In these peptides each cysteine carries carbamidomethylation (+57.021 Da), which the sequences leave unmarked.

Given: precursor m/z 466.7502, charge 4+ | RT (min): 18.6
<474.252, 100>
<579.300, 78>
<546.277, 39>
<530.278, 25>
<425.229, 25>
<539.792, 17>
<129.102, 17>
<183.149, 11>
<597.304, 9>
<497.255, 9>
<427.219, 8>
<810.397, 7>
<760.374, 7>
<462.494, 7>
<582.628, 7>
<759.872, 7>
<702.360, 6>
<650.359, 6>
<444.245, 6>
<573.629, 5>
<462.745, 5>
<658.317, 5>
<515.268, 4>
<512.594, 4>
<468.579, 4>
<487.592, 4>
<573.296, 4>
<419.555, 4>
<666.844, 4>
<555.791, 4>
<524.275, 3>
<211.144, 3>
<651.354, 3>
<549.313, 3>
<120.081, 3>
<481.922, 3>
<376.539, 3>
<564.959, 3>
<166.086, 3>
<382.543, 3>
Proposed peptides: {"KVTDARDGQSRTVRQF": "99%"}
PTMs: none
Elemental formula: C77H130N28O26
Monoisotopic mass: 1862.9711 Da
Precursor neutral mass: 1862.972 Da
Peaks accounted for: 166.086 [y(1)+], 549.313 [y(4)+], 650.359 [y(5)+], 539.792 [y(9)++], 597.304 [y(10)++], 474.252 [y(12)+++], 512.594 [y(13)+++], 546.277 [y(14)+++], 579.300 [y(15)+++], 444.245 [b(4)+], 666.844 [y(11)-NH3++], 702.360 [y(12)-NH3++], 759.872 [y(13)-NH3++], 810.397 [y(14)-NH3++], 211.144 [b(2)-NH3+], 427.219 [b(4)-NH3+], 462.494 [precursor-NH3++++], 120.081 [immonium F], 462.745 [precursor-NH3++++ 13C], 760.374 [y(13)-NH3++ 13C]

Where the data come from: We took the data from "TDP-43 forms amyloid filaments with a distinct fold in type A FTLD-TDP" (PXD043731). The specimen is from Homo sapiens. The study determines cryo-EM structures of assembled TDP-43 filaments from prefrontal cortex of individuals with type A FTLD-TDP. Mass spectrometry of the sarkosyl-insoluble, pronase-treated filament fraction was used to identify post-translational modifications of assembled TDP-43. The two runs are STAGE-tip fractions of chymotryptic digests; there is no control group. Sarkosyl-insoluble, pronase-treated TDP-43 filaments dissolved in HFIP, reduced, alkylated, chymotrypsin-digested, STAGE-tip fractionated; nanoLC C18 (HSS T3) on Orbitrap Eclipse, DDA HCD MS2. The sample was digested using chymotrypsin. The instrument was Orbitrap Eclipse, and the fragmentation method was HCD.